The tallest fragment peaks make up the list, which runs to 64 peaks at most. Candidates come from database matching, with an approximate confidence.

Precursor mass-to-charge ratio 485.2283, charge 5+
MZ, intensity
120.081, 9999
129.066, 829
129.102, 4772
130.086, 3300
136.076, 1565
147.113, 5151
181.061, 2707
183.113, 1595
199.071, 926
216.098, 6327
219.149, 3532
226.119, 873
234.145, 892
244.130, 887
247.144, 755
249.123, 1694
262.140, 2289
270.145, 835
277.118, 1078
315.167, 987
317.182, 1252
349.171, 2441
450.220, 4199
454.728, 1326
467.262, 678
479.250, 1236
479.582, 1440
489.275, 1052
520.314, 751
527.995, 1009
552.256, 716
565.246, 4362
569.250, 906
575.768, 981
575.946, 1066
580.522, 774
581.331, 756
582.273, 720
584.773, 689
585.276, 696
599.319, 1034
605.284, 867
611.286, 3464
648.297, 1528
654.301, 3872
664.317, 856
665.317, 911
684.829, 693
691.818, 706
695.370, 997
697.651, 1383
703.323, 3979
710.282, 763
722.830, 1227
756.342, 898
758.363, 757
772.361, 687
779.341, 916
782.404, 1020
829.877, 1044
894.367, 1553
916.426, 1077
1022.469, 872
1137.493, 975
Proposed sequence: SQVFESTRHNVDKDDVDTSDK (99%)
Mods: none
Precursor mass error: +0.3 ppm
Explained intensity: 67%
Taxon: Trichoplusia ni
Residues whose order the peaks leave open: S1-Q2, T7-V11
Fragment matches:
y1 147.11
y2 262.14
y3 349.17
y4 450.22
y5 565.25
y6 664.32
y7 779.34
y8 894.37
y9 1022.47
y10 1137.49
y10++ 569.25
y15+++ 582.27
y16++ 916.43
y16+++ 611.29
y17+++ 654.30
y18+++ 703.32
b2 216.10
b3 315.17
y1-H2O 129.10
y1-NH3 130.09
y2-H2O 244.13
b2-NH3 199.07
b10-H2O++ 584.77
b10-NH3++ 585.28
VF-CO internal 219.15
VF internal 247.14
FE-CO internal 249.12
FE internal 277.12
immonium F 120.08

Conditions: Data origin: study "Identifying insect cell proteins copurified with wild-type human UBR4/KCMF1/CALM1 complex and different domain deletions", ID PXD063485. The sample was taken from Trichoplusia ni. Sample conditions: strain: High Five cells; material: purified recombinant human UBR4/KCMF1/CALM1 complex with copurified insect proteins; extract: HisTrap affinity and size-exclusion purification. The proteins underwent trypsin digestion. Instrument and fragmentation method: Orbitrap Exploris 480, HCD.